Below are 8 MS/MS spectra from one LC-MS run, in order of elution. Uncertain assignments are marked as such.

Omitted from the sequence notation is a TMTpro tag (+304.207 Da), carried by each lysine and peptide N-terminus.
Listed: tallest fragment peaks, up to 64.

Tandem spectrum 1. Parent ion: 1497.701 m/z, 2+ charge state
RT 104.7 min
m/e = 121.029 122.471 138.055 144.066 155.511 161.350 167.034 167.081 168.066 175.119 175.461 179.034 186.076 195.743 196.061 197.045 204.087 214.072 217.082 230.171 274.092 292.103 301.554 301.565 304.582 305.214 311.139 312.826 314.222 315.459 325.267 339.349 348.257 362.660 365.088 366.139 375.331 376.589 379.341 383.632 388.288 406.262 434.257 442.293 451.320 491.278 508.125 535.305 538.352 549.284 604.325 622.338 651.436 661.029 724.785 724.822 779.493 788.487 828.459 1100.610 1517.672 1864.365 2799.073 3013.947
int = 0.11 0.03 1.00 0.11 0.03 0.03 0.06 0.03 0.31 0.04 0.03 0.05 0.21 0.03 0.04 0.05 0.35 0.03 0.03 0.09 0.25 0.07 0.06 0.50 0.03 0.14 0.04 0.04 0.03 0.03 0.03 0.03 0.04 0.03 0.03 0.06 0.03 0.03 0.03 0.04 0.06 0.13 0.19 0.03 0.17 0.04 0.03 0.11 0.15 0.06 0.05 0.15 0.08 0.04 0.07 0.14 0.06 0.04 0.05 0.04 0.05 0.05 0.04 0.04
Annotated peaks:
y1 451.32
y2 538.35
y3 651.44
y4 779.49
b1 434.26
b2 535.31
b3 622.34
b3-H2O 604.33
a1 406.26
whole tag 305.21
Candidates, best first:
1. ETSPS[Phospho]SNNSSEELSS[Phospho]TLQLSK via the M+1 peak - 10%
2. ETSPSS[Phospho]NNSSEELSS[Phospho]TLQLSK via the M+1 peak - 10%
3. ETSPS[Phospho]SNNSSEELSST[Phospho]LQLSK via the M+1 peak - 5%
4. ETSPS[Phospho]SNNSSEELS[Phospho]STLQLSK via the M+1 peak - 5%
5. none of these - 70%

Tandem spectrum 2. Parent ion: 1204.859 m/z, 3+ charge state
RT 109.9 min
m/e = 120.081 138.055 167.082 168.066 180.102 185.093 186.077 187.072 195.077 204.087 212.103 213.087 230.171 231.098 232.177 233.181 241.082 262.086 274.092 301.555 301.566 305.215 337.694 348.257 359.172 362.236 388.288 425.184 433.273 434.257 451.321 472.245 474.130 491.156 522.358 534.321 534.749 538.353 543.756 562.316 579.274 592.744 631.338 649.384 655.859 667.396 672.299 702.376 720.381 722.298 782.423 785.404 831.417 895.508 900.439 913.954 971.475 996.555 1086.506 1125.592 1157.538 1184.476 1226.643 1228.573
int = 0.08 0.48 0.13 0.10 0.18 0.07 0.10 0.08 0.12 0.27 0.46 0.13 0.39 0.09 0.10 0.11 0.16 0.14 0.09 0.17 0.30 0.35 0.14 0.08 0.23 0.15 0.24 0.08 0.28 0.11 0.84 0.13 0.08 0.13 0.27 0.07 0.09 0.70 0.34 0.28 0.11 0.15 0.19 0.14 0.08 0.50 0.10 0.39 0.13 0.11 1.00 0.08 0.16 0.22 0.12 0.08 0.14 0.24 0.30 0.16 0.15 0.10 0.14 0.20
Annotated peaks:
y1 451.32
y2 538.35
y3 667.40
y4 782.42
y5 895.51
y6 996.56
y7 1125.59
y8 1226.64
b1 362.24
b2 433.27
b3 562.32
y3-H2O 649.38
b4-H3PO4 631.34
b5-H3PO4 702.38
b6-H3PO4 831.42
b9-H3PO4 1184.48
a3 534.32
internal DP-CO 185.09
internal AD 187.07
internal PN 212.10
internal DP 213.09
internal TE 231.10
internal M[Oxidation]N 262.09
internal PNF 359.17
internal M[Oxidation]NND 491.16
imm(F) 120.08
whole tag 305.22
Candidates, best first:
1. GAES[Phospho]AES[Phospho]ADAAIM[Oxidation]NNDPNFTETIDESK via the M+1 peak - 99%
Theoretical neutral mass: 3610.5556 Da; Explained intensity: 55%

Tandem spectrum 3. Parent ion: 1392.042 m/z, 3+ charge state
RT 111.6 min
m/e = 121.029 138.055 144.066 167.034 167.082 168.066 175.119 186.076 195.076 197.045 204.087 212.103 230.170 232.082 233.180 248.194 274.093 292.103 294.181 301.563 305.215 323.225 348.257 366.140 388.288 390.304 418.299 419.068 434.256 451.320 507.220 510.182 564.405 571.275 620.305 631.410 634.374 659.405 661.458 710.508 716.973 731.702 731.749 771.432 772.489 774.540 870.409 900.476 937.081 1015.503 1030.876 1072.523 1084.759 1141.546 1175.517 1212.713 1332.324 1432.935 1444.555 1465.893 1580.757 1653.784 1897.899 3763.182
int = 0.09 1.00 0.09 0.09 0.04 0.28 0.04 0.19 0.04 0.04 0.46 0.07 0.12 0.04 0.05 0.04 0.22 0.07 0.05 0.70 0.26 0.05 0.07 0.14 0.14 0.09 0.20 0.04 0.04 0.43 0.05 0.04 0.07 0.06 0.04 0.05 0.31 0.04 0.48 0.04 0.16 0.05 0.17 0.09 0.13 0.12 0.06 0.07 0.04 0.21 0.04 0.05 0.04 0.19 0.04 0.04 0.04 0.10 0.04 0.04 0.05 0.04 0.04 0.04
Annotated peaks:
y1 451.32
y2 564.41
y3 661.46
y4 774.54
y7 1432.94
y7²⁺ 716.97
y11²⁺ 937.08
b1 418.30
y8-H2O²⁺ 772.49
b8-NH3 1141.55
b8-NH3²⁺ 571.28
b12-NH3 1580.76
a1 390.30
internal PEK 659.41
whole tag 305.22
Candidates, best first:
1. ITNHEDGSPVNEPNET[Phospho]T[Phospho]PLTEPEKLPLK via the M+2 peak - 65%
2. ITNHEDGS[Phospho]PVNEPNETT[Phospho]PLTEPEKLPLK via the M+2 peak - 10%
3. none of these - 25%

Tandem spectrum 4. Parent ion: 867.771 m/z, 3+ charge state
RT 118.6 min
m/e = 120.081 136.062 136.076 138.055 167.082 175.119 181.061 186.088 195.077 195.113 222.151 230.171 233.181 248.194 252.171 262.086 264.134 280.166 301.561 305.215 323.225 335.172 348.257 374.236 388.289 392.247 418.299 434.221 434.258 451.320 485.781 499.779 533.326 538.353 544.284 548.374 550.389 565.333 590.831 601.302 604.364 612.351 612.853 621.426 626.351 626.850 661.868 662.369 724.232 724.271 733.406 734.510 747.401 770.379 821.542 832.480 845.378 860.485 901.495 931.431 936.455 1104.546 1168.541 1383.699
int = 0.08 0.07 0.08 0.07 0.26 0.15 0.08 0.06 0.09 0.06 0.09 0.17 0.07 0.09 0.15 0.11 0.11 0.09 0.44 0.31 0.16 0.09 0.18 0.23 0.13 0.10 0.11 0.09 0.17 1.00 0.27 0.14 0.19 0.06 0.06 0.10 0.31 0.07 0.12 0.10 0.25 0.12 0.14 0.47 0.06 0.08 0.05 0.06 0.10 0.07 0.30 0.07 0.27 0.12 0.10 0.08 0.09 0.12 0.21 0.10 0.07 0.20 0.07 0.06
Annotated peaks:
y1 451.32
y2 550.39
y3 621.43
y4 734.51
y5 821.54
y9²⁺ 612.85
b1 434.26
b2 533.33
b3 604.36
b4 733.41
b5 832.48
b6-H3PO4 901.50
whole tag 305.22
Candidates, best first:
1. EVAEVS[Phospho]PLS[Phospho]AANM[Oxidation]SIAVK via the M+1 peak - 98%
Theoretical neutral mass: 2599.2867 Da; Explained intensity: 38%

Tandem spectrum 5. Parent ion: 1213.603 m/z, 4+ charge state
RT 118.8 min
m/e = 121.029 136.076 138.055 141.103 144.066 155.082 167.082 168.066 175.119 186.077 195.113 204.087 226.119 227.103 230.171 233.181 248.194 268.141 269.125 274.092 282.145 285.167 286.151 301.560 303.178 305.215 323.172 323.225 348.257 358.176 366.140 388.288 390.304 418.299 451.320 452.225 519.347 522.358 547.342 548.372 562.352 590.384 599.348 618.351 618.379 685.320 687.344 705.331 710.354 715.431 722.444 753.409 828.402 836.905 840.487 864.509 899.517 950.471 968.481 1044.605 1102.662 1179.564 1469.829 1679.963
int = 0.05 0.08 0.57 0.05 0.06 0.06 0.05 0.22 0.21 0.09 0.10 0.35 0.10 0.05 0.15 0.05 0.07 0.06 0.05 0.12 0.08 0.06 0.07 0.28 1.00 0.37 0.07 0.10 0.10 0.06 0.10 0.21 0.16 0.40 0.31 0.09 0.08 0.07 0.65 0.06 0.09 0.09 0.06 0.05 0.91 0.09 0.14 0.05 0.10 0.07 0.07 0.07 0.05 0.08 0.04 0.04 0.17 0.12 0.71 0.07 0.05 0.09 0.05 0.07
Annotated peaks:
y1 175.12
y2 303.18
y6 687.34
y9 968.48
b1 418.30
b2 547.34
b3 618.38
b4 715.43
b6 899.52
y2-H2O 285.17
y2-NH3 286.15
y9-H2O 950.47
y13-H3PO4²⁺ 710.35
a1 390.30
a2 519.35
a3 590.38
internal PP 195.11
internal EP 227.10
internal PPS 282.15
internal PPY 358.18
internal PPYPTE 685.32
imm(Y) 136.08
whole tag 305.22
Candidates, best first:
1. LEAPPSPS[Phospho]LGSGLGSKPLPPYPTEPSSPERS[Phospho]PPSPATDQR via the M+2 peak - 35%
2. LEAPPSPSLGSGLGSKPLPPYPTEPSS[Phospho]PERS[Phospho]PPSPATDQR via the M+2 peak - 15%
3. LEAPPSPSLGS[Phospho]GLGSKPLPPYPTEPSSPERS[Phospho]PPSPATDQR via the M+2 peak - 5%
4. none of these - 45%

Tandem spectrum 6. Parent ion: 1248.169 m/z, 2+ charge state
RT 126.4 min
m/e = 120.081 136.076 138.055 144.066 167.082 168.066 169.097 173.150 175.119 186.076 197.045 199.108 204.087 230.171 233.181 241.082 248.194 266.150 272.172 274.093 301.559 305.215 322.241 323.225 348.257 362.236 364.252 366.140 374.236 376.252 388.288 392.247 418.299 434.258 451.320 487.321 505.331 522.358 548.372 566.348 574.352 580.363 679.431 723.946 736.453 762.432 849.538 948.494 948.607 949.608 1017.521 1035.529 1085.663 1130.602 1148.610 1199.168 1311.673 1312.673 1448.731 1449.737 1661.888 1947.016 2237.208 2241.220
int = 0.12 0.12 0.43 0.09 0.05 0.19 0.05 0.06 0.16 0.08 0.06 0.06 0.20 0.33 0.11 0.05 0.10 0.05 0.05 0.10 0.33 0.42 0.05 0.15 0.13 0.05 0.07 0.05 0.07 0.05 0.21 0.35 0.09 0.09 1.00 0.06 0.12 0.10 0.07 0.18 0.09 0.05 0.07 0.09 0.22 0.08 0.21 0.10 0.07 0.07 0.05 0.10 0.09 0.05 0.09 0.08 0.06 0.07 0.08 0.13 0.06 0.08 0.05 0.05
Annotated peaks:
y1 451.32
y2 566.35
y3 679.43
y4 736.45
y5 849.54
y6 948.61
y7 1085.66
b1 392.25
b2 505.33
b2-H2O 487.32
b3-H3PO4 574.35
b5-H3PO4 762.43
b7-H3PO4 948.49
b8-H3PO4 1035.53
b9-H3PO4 1148.61
b10-H3PO4 1311.67
b11-H3PO4 1448.73
a1 364.25
imm(Y) 136.08
whole tag 305.22
y6 13C 949.61
b10-H3PO4 13C 1312.67
b11-H3PO4 13C 1449.74
Candidates, best first:
1. SLS[Phospho]TSGESLYHVLGLDK via the M+1 peak - 65%
2. SLST[Phospho]SGESLYHVLGLDK via the M+1 peak - 15%
3. SLSTS[Phospho]GESLYHVLGLDK via the M+1 peak - 10%
4. none of these - 10%

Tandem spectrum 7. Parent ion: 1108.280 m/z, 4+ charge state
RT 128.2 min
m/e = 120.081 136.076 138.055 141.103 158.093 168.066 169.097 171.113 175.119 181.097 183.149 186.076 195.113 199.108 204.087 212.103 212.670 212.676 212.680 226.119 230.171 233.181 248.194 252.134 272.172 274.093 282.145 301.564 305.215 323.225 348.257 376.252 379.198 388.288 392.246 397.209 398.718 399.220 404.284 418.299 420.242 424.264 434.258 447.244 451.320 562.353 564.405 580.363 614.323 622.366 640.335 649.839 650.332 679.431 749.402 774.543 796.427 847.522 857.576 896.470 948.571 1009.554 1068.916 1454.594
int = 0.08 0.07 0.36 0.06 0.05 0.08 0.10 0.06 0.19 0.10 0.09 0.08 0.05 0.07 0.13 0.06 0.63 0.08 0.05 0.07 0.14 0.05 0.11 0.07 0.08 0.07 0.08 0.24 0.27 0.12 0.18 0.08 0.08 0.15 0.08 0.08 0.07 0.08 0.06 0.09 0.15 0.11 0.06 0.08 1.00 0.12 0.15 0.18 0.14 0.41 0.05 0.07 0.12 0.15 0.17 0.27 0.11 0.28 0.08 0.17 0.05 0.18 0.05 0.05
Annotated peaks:
y1 451.32
y2 580.36
y3 679.43
y5 847.52
y5²⁺ 424.26
y6 948.57
y9²⁺ 622.37
b3 614.32
y2-H2O 562.35
b5-H3PO4 796.43
b5-H3PO4²⁺ 398.72
b6-H3PO4²⁺ 447.24
b10-H3PO4²⁺ 640.34
internal PPTT 397.21
imm(Y) 136.08
whole tag 305.22
b5-H3PO4²⁺ 13C 399.22
Candidates, best first:
1. GHDLS[Phospho]PLASDILTNTS[Phospho]GSM[Oxidation]DEGDDYLPPTTPAVEK via the M+2 peak - 20%
2. GHDLS[Phospho]PLASDILT[Phospho]NTSGSM[Oxidation]DEGDDYLPPTTPAVEK via the M+2 peak - 20%
3. GHDLS[Phospho]PLASDILTNTSGS[Phospho]M[Oxidation]DEGDDYLPPTTPAVEK via the M+2 peak - 20%
4. GHDLS[Phospho]PLASDILTNT[Phospho]SGSM[Oxidation]DEGDDYLPPTTPAVEK via the M+2 peak - 15%
5. none of these - 25%

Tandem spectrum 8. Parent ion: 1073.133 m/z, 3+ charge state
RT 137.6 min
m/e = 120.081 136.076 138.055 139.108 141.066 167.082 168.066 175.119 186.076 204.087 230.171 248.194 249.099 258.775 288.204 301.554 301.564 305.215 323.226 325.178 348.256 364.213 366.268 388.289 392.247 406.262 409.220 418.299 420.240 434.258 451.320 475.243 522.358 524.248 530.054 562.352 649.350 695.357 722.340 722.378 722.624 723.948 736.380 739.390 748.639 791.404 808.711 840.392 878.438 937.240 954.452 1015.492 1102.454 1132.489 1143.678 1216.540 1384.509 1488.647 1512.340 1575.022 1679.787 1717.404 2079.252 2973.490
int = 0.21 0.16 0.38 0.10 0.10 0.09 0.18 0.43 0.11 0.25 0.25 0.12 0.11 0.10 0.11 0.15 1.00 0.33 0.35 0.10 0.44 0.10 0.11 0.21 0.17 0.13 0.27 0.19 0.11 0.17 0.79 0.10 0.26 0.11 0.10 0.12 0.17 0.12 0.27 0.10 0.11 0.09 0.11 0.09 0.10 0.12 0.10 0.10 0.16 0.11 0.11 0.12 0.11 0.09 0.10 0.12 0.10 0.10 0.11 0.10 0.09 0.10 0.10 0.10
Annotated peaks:
y1 175.12
y3 409.22
y4 524.25
b1 392.25
b3 649.35
b4 736.38
b6 954.45
y7-CH4SO 791.40
y8-CH4SO 878.44
y9-CH4SO 1015.49
imm(F) 120.08
whole tag 305.22
Candidates, best first:
1. SEQSSMS[Phospho]IEFGQESPEHSLAM[Oxidation]DFSR via the M+1 peak - 45%
2. SEQSSMSIEFGQESPEHS[Phospho]LAM[Oxidation]DFSR via the M+1 peak - 10%
3. SEQSSMSIEFGQES[Phospho]PEHSLAM[Oxidation]DFSR via the M+1 peak - 10%
4. SEQSS[Phospho]MSIEFGQESPEHSLAM[Oxidation]DFSR via the M+1 peak - 10%
5. none of these - 25%

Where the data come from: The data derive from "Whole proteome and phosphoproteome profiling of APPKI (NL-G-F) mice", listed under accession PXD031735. Species sampled: Mus musculus. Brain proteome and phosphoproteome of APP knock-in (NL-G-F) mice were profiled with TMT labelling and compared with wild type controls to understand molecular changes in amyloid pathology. Recorded for this sample: material: brain. Digestion was done with trypsin. Instrument and fragmentation method: Q Exactive HF, HCD.